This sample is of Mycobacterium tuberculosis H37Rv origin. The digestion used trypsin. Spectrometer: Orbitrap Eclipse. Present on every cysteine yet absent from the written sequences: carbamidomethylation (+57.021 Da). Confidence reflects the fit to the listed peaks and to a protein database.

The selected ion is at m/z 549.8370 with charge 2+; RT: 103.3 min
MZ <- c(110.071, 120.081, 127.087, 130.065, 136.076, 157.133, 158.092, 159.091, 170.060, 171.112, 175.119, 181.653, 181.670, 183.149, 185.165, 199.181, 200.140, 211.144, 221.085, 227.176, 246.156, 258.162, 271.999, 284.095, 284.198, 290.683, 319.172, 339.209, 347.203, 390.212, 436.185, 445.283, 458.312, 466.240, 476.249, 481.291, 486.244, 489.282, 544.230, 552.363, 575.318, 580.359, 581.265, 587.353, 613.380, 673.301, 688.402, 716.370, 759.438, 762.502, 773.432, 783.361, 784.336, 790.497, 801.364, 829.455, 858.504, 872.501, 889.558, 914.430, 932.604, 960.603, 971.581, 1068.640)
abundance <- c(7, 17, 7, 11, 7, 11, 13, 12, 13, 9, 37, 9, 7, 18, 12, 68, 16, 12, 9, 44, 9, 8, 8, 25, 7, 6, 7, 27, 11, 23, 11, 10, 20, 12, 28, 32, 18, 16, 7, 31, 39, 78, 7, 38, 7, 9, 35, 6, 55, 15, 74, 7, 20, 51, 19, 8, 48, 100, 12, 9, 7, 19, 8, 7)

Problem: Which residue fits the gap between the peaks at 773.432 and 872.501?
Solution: The gap equals 99.069 and corresponds to valine (V), which has a residue mass of 99.068.

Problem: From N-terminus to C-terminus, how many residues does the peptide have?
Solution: Its length is 9 residues.

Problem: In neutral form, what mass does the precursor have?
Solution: 1097.659 Da, calculated as (m/z − 1.00728) × 2.

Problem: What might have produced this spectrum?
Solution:
* LIVWELVAR (almost certain, 99%)

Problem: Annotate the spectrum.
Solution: [(158.092, "y1-NH3"), (159.091, "W immonium"), (175.119, "y1"), (199.181, "a2"), (227.176, "b2"), (246.156, "y2"), (284.198, "LVA internal"), (458.312, "y4"), (587.353, "y5"), (773.432, "y6"), (872.501, "y7")]
Apparently also in the isolation window: RLPNVPIVALVETAR (3+), giving y3 347.203, y4 476.249, b4 481.291, y5 575.318, b5 580.359, y6 688.402, y7 759.438, b7 790.497, y8 858.504, b8 889.558, b9 960.603, y10 1068.640